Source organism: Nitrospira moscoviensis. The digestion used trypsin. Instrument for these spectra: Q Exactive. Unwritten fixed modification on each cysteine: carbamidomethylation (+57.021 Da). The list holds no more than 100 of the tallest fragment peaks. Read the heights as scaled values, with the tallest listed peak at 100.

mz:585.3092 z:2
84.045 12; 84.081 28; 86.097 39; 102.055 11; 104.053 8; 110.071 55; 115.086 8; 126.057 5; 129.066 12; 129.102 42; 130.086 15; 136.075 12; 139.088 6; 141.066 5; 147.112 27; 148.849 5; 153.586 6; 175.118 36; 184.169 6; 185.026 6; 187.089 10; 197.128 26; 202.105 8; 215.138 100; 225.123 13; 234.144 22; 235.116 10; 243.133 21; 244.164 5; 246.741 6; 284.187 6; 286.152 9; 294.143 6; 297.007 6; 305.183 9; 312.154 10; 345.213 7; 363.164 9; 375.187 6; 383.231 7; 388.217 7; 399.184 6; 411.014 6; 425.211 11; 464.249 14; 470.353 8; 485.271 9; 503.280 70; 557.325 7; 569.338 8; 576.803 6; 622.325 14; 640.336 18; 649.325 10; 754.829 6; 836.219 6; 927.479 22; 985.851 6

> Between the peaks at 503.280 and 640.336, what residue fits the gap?
They sit 137.056 apart, and that matches histidine (H) (residue mass 137.059).

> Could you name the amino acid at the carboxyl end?
The residue is lysine (K).

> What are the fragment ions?
147.112 is y1; 234.144 is y2; 305.183 is y3; 503.280 is y5; 640.336 is y6; 927.479 is y9; 464.249 is y9^2; 243.133 is b2; 129.102 is y1-H2O; 130.086 is y1-NH3; 388.217 is y4-H2O; 485.271 is y5-H2O; 622.325 is y6-H2O; 225.123 is b2-H2O; 312.154 is b3-H2O; 399.184 is b4-H2O; 649.325 is b6-H2O; 102.055 is a1; 215.138 is a2; 576.803 is precursor-NH3^2; 235.116 is internal-HP; 425.211 is internal-SSLH; 84.045 is E-H2O immonium; 84.081 is K-NH3 immonium; 86.097 is L/I immonium; 110.071 is H immonium

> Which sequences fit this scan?
ELSSLHPTASK (very strong, 99%)

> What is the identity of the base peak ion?
The ion observed at m/z 215.138 is a2. It represents the first 2 residues (EL), charge 1+, minus CO.

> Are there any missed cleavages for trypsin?
None present.

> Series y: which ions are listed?
y1, y2, y3, y5, y6 and y9.